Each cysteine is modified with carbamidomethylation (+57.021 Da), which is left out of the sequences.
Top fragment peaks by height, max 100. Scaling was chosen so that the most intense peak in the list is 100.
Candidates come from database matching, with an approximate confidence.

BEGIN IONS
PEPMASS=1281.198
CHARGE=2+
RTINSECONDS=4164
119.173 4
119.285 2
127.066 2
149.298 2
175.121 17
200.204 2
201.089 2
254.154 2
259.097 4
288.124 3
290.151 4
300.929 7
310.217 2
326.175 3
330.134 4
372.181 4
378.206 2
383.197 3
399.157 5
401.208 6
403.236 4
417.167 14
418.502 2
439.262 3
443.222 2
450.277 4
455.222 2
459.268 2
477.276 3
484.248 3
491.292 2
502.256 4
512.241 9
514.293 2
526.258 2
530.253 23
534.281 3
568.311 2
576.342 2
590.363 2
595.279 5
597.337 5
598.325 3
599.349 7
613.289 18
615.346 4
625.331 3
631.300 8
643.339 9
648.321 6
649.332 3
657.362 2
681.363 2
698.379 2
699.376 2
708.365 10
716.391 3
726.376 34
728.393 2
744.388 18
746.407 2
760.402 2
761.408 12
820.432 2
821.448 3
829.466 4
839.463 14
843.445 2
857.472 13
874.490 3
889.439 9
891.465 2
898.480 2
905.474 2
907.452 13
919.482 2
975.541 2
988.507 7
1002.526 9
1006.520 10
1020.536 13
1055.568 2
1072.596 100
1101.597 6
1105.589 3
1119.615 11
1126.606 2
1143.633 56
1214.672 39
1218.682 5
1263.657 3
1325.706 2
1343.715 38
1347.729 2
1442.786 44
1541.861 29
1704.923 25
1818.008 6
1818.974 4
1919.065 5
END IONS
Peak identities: 175.121 [y1] | 290.151 [y2] | 403.236 [y3] | 534.281 [y4] | 648.321 [y5] | 761.408 [y6] | 874.490 [y7] | 975.541 [y8] | 1072.596 [y9] | 1143.633 [y10] | 1214.672 [y11] | 1343.715 [y12] | 1442.786 [y13] | 1541.861 [y14] | 1704.923 [y15] | 1818.008 [y16] | 1919.065 [y17] | 401.208 [b4] | 530.253 [b5] | 643.339 [b6] | 744.388 [b7] | 857.472 [b8] | 1020.536 [b9] | 1119.615 [b10] | 1218.682 [b11] | 1347.729 [b12] | 631.300 [y5-NH3] | 1055.568 [y9-NH3] | 1126.606 [y10-NH3] | 1325.706 [y12-H2O] | 254.154 [b3-H2O] | 383.197 [b4-H2O] | 512.241 [b5-H2O] | 625.331 [b6-H2O] | 726.376 [b7-H2O] | 839.463 [b8-H2O] | 1002.526 [b9-H2O] | 1101.597 [b10-H2O] | 502.256 [a5] | 615.346 [a6] | 716.391 [a7] | 201.089 [int. AE] | 259.097 [int. EE] | 288.124 [int. SAE] | 330.134 [int. AEE] | 372.181 [int. EEI] | 378.206 [int. TLY] | 417.167 [int. SAEE] | 443.222 [int. AEEI] | 477.276 [int. TLYV] | 491.292 [int. ITLY]
Ranked matches:
1. ISAEEITLYVVEAAPTILNMLDR (high, 99%)
Monoisotopic mass: 2560.3458 Da
Matched intensity: 78%
Cleavages seen: 19 of 22
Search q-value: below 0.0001
Observed mass: 2560.381 Da

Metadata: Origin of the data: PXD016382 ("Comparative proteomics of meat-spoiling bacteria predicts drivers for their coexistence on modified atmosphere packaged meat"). Conditions of this sample: material: bacterial cells; medium: meat simulation medium; time: exponential growth phase. The proteins were cleaved with trypsin. Mass spectrometer: Q Exactive HF-X. Fragmentation method: HCD.